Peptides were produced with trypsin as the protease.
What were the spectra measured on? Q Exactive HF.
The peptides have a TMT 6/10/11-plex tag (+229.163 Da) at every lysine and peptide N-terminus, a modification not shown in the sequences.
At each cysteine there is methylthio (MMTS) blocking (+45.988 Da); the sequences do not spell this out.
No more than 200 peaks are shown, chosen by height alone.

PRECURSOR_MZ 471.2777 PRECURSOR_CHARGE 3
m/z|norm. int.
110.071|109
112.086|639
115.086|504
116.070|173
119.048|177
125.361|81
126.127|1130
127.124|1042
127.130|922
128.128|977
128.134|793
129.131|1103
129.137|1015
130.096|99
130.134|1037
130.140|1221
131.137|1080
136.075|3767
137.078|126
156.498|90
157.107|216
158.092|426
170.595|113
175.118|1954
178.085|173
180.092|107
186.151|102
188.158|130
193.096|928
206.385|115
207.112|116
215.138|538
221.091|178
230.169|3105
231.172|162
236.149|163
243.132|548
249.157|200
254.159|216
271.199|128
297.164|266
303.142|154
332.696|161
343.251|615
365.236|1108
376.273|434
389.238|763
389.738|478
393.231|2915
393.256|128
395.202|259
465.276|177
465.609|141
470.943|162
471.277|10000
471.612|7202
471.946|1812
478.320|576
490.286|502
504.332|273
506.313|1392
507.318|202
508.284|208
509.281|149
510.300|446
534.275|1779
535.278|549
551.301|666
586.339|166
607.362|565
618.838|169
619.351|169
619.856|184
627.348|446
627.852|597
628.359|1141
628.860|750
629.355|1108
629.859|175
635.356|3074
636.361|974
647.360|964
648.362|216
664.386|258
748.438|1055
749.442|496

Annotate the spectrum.
175.118: y1
551.301: y4
664.386: y5
332.696: y5²⁺
389.238: y6²⁺
510.300: y8²⁺
393.231: b1
506.313: b2
635.356: b3
748.438: b4
619.351: b8²⁺
157.107: y1-H2O
158.092: y1-NH3
534.275: y4-NH3
647.360: y5-NH3
365.236: a1
478.320: a2
607.362: a3
465.276: p-H2O³⁺
471.277: p³⁺
193.096: internal GY-CO
215.138: internal LE-CO
221.091: internal GY
243.132: internal LE
112.086: R-NH3 immonium
136.075: Y immonium
230.169: tag ion
126.127: tag reporter
127.124: tag reporter
127.130: tag reporter
128.128: tag reporter
128.134: tag reporter
129.131: tag reporter
129.137: tag reporter
130.134: tag reporter
130.140: tag reporter
131.137: tag reporter
137.078: Y immonium+i
231.172: tag ion+i
389.738: y6²⁺+i
465.609: p-H2O³⁺+i
471.612: p³⁺+i
471.946: p³⁺+2i
507.318: b2+i
535.278: y4-NH3+i
619.856: b8²⁺+i
636.361: b3+i
648.362: y5-NH3+i
749.442: b4+i

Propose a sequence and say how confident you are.
YLELLGYRR
Confidence in the match: confident
Other contenders: nothing close

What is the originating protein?
Protein transport protein Sec31A (Sec31a, Q9Z2Q1, Rattus norvegicus), residues 488 to 496.